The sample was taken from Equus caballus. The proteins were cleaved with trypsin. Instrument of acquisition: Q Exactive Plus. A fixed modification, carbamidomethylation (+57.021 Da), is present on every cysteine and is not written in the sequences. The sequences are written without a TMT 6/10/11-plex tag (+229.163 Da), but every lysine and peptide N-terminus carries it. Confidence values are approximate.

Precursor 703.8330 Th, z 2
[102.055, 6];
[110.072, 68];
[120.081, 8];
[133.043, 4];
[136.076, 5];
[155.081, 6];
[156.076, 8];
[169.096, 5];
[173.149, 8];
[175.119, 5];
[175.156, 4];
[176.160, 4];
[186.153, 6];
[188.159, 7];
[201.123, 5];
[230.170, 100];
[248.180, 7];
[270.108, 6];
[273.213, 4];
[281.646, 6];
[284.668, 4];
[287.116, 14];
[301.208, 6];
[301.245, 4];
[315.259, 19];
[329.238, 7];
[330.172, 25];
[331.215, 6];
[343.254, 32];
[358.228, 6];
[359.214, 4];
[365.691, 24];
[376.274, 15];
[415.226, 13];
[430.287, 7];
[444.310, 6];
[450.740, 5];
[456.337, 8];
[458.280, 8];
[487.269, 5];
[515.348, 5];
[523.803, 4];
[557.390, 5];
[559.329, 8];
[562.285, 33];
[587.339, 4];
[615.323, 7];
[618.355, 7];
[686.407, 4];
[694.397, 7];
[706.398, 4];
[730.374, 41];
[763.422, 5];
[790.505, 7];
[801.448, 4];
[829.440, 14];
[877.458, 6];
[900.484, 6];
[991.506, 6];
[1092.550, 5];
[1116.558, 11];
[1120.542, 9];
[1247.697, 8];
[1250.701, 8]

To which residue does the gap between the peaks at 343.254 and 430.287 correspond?
The gap is 87.033, which matches serine (S), residue mass 87.032.

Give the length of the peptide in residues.
It has 10 residues.

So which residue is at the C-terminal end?
M, methionine.

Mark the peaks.
287.116  y2+
343.254  b1+
430.287  b2+
559.329  b3+
706.398  b4+
763.422  b5+
877.458  b6+
991.506  b7+
1120.542  b8+
315.259  a1+
1092.550  a8+
102.055  Imm-E
110.072  Imm-H
120.081  Imm-F
230.170  whole tag

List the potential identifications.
{"ISEFGNNEHM": "99%"}

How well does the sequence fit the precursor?
The m/z should be 703.8322 in theory, so the error is +1.1 ppm.

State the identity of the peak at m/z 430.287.
Peak m/z 430.287 -> b2+: the first 2 residues (IS), charge 1+.